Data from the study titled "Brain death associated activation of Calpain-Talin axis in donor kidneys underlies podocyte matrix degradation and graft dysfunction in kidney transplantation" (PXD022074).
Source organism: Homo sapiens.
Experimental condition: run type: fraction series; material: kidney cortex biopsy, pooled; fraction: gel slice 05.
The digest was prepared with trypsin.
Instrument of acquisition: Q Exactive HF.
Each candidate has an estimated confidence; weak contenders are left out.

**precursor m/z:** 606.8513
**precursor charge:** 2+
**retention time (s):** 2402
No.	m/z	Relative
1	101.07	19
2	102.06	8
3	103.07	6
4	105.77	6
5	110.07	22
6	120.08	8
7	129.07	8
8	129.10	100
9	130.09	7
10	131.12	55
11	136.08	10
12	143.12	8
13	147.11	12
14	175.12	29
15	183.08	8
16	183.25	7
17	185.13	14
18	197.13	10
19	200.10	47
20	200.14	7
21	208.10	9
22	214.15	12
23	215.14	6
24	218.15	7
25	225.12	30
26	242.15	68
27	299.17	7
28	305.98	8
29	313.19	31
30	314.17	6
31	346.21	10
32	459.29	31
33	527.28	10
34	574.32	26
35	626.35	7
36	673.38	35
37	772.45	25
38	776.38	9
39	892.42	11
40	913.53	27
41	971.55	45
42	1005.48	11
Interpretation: LQAQVVDLQAK - near certain, 99%
PTMs: none | Monoisotopic mass: 1211.6874 Da | Matched intensity: 63% | Cleavages seen: 9 of 10 | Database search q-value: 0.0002 | Protein match: FYVE and coiled-coil domain-containing protein 1 (FYCO1, Q9BQS8)
Assigned peaks:
| m/z | ion |
|---|---|
| 147.11 | y1 |
| 218.15 | y2 |
| 346.21 | y3 |
| 459.29 | y4 |
| 574.32 | y5 |
| 673.38 | y6 |
| 772.45 | y7 |
| 971.55 | y9 |
| 242.15 | b2 |
| 313.19 | b3 |
| 129.10 | y1-H2O |
| 130.09 | y1-NH3 |
| 200.14 | y2-H2O |
| 225.12 | b2-NH3 |
| 214.15 | a2 |
| 200.10 | internal QA |
| 299.17 | internal AQV |
| 101.07 | imm. Q |